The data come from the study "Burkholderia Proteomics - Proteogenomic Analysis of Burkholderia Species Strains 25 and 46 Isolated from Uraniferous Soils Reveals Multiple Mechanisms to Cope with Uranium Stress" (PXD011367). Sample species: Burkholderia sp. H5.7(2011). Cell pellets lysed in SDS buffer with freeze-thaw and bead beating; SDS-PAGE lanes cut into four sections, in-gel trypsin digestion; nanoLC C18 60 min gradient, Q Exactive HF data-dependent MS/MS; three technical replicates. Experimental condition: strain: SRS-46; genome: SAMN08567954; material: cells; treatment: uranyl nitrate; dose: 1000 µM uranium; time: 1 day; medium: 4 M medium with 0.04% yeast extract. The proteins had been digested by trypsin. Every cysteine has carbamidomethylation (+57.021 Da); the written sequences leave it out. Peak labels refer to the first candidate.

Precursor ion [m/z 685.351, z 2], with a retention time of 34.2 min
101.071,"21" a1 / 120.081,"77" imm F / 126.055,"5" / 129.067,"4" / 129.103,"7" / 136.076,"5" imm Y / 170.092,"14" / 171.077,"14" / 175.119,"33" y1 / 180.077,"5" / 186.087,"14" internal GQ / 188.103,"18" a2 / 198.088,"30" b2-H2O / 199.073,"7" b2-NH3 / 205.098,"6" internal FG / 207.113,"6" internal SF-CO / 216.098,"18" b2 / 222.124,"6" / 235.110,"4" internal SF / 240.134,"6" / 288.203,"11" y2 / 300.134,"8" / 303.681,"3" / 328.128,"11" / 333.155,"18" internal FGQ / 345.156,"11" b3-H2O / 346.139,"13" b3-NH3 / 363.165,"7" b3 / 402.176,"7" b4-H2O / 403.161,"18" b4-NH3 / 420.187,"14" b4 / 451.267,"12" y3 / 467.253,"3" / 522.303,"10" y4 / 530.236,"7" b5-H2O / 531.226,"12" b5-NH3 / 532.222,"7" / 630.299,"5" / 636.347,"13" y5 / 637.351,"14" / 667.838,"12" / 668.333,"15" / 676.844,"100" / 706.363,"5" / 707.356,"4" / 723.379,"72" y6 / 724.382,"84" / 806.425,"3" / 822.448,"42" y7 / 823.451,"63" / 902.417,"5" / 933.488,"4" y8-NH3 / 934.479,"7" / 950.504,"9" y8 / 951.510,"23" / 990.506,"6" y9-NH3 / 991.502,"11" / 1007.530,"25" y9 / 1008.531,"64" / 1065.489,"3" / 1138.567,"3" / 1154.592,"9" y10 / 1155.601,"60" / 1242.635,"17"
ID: QSFGQVSNAYIR
Probability: 99%
Alternatives: none
Theoretical neutral mass: 1368.6786 Da; Bonds covered: 10 of 11; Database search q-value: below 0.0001; Observed mass: 1368.687 Da